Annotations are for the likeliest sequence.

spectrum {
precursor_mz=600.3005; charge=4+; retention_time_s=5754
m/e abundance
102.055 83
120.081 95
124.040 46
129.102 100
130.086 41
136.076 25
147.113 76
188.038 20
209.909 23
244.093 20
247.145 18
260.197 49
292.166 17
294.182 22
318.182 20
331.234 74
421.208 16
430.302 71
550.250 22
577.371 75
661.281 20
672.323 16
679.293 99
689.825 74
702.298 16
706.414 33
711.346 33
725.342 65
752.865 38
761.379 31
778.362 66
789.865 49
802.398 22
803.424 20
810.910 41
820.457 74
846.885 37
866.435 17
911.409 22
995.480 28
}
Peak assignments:
mz,ion
129.102,y1-H2O+
679.293,b5+
120.081,imm. F
102.055,imm. E
147.113,y1+
577.371,y5+
689.825,b11++
331.234,y3+
820.457,y7+
430.302,y4+
778.362,b6+
725.342,b12++
789.865,b13++
260.197,y2+
810.910,y14++
130.086,y1-NH3+
752.865,y13-NH3++
846.885,b14++
706.414,y6+
761.379,y13++
136.076,imm. Y
802.398,y14-NH3++
550.250,b4+
911.409,b15++
244.093,int. EN
661.281,b5-H2O+
803.424,y7-NH3+
318.182,int. FVA
247.145,int. FV
292.166,b2+
421.208,b3+
Plausible peptides: {"KYEEEVVC(cam)RANAENEFVALK": "near certain"}
Mods: carbamidomethylation on C8 | Chemical formula: C104H164N28O35S | Theoretical neutral mass: 2397.1635 Da | Source protein: Keratin, type II cuticular Hb4 (KRT84, Q9NSB2) | Position in protein: 252-271 | Species: Homo sapiens | Measured neutral mass: 2397.173 Da | Residues the ladder does not order: K1-Y2, C8-N11

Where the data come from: Origin (species): Homo sapiens. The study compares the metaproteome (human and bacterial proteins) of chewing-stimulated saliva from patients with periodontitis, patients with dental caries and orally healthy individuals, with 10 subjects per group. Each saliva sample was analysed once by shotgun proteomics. Experimental condition: material: stimulated saliva; extract: LysC and trypsin digest; method: nano-LC C18 reversed phase, Q Exactive HF, top12 DDA HCD. Digestion of the proteins employed trypsin. The technique used to fragment the peptides was HCD.